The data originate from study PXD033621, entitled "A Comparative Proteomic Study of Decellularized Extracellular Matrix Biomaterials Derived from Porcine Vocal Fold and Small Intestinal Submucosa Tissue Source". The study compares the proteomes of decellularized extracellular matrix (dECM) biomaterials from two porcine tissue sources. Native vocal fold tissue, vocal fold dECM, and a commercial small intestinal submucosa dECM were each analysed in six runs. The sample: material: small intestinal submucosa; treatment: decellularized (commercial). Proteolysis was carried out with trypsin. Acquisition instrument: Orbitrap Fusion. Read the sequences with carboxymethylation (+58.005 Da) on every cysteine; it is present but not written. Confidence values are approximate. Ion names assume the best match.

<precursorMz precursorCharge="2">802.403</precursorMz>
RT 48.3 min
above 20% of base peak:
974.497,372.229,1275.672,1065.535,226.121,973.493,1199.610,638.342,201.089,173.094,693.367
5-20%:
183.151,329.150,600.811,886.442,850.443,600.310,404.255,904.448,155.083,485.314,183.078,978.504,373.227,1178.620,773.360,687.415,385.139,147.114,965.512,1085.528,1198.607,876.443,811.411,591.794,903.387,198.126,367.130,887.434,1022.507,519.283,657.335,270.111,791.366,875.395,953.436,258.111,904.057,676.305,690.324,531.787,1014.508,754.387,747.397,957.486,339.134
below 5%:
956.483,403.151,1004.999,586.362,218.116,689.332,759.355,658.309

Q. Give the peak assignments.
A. y1 (147.114), y3 (372.229), y4 (485.314), y5 (586.362), y6 (687.415), y7 (850.443), y8 (978.504), y9 (1065.535), y10 (1178.620), y11 (1275.672), y11++ (638.342), b2 (201.089), b3 (329.150), b7 (754.387), y12-H2O++ (693.367), b2-H2O (183.078), a2 (173.094), int. QP-CO (198.126), int. QP (226.121), int. EQ (258.111), int. PISQM(+31.99)T (690.324)

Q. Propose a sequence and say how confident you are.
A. AEQPISQM(+31.99)TTLPQK
P(correct): 0.90

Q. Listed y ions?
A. y1, y3, y4, y5, y6, y7, y8, y9, y10 and y11.

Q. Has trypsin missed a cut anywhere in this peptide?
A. No site was missed.

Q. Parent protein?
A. Prostacyclin synthase (A0A4X1UHI7), residues 334 to 347; number of other genes with the same peptide: 4.

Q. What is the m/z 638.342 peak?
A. The ion y11++ gives the peak at m/z 638.342; it corresponds to the last 11 residues (PISQMTTLPQK), charge 2+.